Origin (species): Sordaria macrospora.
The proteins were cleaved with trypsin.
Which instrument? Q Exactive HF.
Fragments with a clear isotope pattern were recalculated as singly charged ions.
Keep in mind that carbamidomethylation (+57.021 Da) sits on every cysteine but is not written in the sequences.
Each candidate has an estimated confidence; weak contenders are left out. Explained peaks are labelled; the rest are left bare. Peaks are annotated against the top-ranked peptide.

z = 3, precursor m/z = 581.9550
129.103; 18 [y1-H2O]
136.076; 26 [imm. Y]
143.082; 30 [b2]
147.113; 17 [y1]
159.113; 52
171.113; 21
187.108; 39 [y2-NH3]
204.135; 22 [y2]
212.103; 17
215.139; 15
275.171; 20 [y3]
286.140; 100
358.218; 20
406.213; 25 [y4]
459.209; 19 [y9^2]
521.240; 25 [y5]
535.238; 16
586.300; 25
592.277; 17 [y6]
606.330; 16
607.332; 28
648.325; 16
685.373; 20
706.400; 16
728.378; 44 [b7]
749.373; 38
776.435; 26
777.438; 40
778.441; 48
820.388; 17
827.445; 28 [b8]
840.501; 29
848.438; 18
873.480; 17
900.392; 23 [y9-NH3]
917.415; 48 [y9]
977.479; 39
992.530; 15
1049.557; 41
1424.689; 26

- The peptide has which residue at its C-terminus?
  Lysine (K).

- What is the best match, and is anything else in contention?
  AAATLHYVPNNADMAGK
P(correct): 99%